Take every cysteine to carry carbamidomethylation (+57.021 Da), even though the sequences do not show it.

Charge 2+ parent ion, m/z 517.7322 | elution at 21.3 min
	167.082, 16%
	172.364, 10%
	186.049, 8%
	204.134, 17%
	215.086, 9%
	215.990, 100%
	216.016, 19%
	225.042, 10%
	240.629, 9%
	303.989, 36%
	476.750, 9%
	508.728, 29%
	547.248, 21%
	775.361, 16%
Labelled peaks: 508.728: precursor-H2O++ | 547.248: y5+ | 204.134: y2+ | 775.361: y7+
Best hit: QMDLNNDGK
Confidence: 90%
Other possibilities: none found
PTMs: none
Elemental formula: C40H67N13O17S
Theoretical neutral mass: 1033.4499 Da
Precursor error: -0.0 ppm
Share of listed intensity explained: 27%
Bond coverage: 3 of 8
Species: Danio rerio
Measured neutral mass: 1033.450 Da
Order not fixed by the main ion series: Q1-M2, D3-L4, N5-D7, G8-K9

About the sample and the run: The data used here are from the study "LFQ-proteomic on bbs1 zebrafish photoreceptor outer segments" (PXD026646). The sample was taken from Danio rerio. Outer segments isolated from dissected retinae, sucrose gradient enrichment, iST kit digestion (trypsin), iRT spike-in; nanoLC C18 (M-Class) on Q Exactive HF-X, DDA top20 HCD, label-free quantification. Recorded for this sample: material: photoreceptor outer segments (retina); genotype: bbs1 knockout; time: adult, 5 months; extract: sucrose gradient enriched outer segments. Enzymatic digestion was performed using trypsin. Fragmentation type: HCD.